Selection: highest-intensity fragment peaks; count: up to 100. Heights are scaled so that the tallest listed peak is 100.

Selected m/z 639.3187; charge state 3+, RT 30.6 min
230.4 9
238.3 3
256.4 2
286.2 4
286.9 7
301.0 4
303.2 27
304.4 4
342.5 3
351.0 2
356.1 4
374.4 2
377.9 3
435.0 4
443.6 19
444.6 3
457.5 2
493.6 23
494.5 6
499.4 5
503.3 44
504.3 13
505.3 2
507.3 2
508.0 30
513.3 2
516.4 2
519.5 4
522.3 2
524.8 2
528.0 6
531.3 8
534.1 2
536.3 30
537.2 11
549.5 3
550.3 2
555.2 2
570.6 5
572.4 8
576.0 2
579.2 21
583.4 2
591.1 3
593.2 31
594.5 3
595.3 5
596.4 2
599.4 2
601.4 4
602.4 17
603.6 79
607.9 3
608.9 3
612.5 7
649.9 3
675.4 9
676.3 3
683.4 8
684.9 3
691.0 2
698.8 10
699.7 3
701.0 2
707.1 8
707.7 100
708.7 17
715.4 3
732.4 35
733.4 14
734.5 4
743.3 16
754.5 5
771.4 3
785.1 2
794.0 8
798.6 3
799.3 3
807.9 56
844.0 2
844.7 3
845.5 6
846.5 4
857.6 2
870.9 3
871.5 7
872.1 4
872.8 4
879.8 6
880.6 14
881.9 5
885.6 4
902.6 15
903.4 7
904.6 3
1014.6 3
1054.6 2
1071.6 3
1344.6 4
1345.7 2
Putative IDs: {"[TMT6plex]-ARDGAANEGLGGDAEQR": 0.99}
Elemental formula: C73[13C]4H127N26[15N]O30; Calculated monoisotopic mass: 1914.9347 Da; Bond coverage: 13 of 16; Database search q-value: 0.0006; Stretches of unproven order: A1-R2, G4-A6
Labelled peaks:
303.2 → y2
503.3 → y4
675.4 → y6
732.4 → y7
845.5 → y8
902.6 → y9
1344.6 → y14
457.5 → b2
572.4 → b3
771.4 → b6
885.6 → b7
443.6 → b7++
1014.6 → b8
508.0 → b8++
1071.6 → b9
536.3 → b9++
593.2 → b10++
649.9 → b12++
707.7 → b13++
743.3 → b14++
871.5 → b16++
286.2 → y2-NH3
683.4 → b5-NH3
698.8 → b13-H2O++ or b13-NH3++
504.3 → y4 isotope
676.3 → y6 isotope
733.4 → y7 isotope
846.5 → y8 isotope
903.4 → y9 isotope
1345.7 → y14 isotope

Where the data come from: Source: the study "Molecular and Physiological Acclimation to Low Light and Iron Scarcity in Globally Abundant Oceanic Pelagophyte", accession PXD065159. This sample is of Pelagomonas calceolata origin. Sample details: strain: CCMP1756; material: cells; medium: Aquil synthetic seawater; mixed conditions: iron replete, deplete and resupply at high and low light, day and night, plus pooled reference; fraction: 4. Protein digestion was performed with trypsin. Fragmentation: CID; instrument: LTQ Orbitrap Velos. Fragment tolerance: 0.5 m/z.